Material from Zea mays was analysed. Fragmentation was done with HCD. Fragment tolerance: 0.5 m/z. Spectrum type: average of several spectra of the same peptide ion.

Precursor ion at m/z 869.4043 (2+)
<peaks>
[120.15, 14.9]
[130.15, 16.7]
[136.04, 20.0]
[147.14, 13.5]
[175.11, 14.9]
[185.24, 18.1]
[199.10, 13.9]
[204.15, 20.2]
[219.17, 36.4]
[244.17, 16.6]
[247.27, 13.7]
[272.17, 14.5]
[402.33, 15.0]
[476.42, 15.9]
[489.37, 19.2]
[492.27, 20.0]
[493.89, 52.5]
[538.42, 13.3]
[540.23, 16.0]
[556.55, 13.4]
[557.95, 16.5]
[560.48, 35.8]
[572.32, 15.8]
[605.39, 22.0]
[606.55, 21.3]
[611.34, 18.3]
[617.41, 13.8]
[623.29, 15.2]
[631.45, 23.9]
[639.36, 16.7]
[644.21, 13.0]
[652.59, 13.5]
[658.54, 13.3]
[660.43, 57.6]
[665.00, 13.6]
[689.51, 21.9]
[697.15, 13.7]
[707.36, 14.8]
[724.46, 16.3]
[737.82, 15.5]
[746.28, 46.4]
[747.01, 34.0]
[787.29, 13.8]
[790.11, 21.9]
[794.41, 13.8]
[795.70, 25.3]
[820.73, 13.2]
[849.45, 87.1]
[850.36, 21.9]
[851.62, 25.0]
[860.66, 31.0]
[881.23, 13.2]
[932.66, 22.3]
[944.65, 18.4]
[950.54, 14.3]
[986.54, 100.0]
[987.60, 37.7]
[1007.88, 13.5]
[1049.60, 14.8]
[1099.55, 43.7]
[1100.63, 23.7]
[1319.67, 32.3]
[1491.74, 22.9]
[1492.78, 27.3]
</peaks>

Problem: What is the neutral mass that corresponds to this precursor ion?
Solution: By the relation M = (m/z − 1.00728) × 2, M is 1736.794 Da.

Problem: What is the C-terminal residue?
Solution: That is arginine (R).

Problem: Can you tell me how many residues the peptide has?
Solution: 16 amino acid residues.

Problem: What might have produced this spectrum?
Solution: FVGDGYIHC(cam)EASGIGR, 99%

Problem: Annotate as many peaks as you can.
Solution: y9 986.54, y8 849.45, y12^2+ 660.43, y9^2+ 493.89, y14^2+ 746.28, y10 1099.55, y9 M+1 987.60, a2 219.17, y6 560.48, y12 1319.67, p-H2O^2+ 860.66, y10 M+1 1100.63, y14 1491.74, y7 689.51, y8 M+1 850.36, Imm-Y 136.04, y5 489.37, a6 611.34, b6 639.36, a7 724.46, b5 476.42, y4 402.33, y1 175.11, b9 1049.60, b2 247.27

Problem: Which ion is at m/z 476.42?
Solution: At m/z 476.42 the ion is b5, which denotes the first 5 residues (FVGDG), charge 1+.

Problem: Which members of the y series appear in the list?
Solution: y1, y4, y5, y6, y7, y8, y9, y10, y12 and y14.

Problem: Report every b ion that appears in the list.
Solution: b2, b5, b6 and b9.

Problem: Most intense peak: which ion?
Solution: m/z 986.54 is identified as y9, representing the last 9 residues (HCEASGIGR), charge 1+.